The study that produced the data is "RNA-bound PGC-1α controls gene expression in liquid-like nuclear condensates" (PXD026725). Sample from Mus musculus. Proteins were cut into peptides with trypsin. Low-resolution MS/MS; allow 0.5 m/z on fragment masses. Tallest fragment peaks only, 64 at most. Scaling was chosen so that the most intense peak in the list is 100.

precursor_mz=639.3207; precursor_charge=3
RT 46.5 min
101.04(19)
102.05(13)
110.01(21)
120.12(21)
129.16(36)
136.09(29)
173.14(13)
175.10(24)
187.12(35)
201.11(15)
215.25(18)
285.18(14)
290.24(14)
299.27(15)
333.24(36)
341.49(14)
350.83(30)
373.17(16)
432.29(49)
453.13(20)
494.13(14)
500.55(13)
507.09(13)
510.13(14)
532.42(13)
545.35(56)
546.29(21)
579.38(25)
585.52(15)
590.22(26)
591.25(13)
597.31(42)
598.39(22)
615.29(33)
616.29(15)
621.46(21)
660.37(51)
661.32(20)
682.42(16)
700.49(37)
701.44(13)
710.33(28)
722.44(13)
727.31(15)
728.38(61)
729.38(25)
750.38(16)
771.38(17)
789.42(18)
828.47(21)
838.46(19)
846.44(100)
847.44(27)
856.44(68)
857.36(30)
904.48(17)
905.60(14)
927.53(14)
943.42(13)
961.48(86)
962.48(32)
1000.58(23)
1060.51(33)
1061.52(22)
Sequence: EGQRGSIQVDGEDLVTGR
Confidence in the match: almost certain, 99%
Modified residues: none
Chemical formula: C77H130N26O31
Calculated mass: 1914.9395 Da
Precursor error: +0.4 ppm
Explained intensity: 60%
Cleavages seen: 12 of 17
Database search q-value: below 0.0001
From protein: Basement membrane-specific heparan sulfate proteoglycan core protein (Hspg2, Q05793)
Location: 3617-3634
Organism: Mus musculus
Precursor neutral mass: 1914.940 Da
Marked peaks:
175.10  y1+
187.12  b2+
333.24  y3+
432.29  y4+
545.35  y5+
546.29  y5+ isotope
597.31  b6-H2O+
598.39  b6-H2O+ isotope
615.29  b6+
616.29  b6+ isotope
660.37  y6+
661.32  y6+ isotope
710.33  b7-H2O+
728.38  b7+
729.38  b7+ isotope
771.38  y7-H2O+
789.42  y7+
828.47  y8-H2O+ or a8+
838.46  b8-H2O+
846.44  y8+
847.44  y8+ isotope
856.44  b8+
857.36  b8+ isotope
943.42  y9-H2O+
961.48  y9+
962.48  y9+ isotope
1060.51  y10+
1061.52  y10+ isotope